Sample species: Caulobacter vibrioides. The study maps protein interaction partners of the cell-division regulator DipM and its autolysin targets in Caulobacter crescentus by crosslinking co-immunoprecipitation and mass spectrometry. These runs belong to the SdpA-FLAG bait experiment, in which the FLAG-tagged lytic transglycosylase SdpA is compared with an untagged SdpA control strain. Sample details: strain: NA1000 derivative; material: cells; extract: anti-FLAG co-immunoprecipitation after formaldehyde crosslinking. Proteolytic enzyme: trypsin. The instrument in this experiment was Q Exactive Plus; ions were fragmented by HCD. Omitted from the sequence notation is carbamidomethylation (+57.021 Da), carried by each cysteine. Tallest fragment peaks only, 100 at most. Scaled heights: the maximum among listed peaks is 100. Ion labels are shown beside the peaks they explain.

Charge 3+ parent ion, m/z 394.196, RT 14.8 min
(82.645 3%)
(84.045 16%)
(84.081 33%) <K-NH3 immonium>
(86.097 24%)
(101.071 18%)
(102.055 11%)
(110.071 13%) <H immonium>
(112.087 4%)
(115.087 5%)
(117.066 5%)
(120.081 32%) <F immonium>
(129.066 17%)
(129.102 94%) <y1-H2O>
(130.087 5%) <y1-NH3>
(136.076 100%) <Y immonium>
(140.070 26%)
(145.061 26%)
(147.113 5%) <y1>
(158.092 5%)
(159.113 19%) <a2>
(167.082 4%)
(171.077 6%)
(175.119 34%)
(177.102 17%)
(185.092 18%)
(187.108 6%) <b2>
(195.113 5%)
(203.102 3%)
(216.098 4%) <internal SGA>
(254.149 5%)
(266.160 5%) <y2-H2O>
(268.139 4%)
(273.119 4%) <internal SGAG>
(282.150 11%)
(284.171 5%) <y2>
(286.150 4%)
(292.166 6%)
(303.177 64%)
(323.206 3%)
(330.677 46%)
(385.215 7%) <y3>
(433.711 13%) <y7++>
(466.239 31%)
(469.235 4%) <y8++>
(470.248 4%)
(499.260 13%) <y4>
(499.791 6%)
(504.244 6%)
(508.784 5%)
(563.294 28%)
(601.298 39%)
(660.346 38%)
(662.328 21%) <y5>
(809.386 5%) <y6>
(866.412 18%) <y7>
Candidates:
* VSGAGFYNTHK 0.99
Modifications: none; Theoretical neutral mass: 1179.5673 Da; Intensity explained: 42%; Protein: site-specific DNA-methyltransferase (adenine-specific) (CCNA_00656, A0A0H3C6A9); Residues: 71-81
Probable co-eluting peptide: ETYKPPYGAR (3+), giving 175.119 is y1 | 303.177 is y3 | 466.239 is y4 | 563.294 is y5 | 660.346 is y6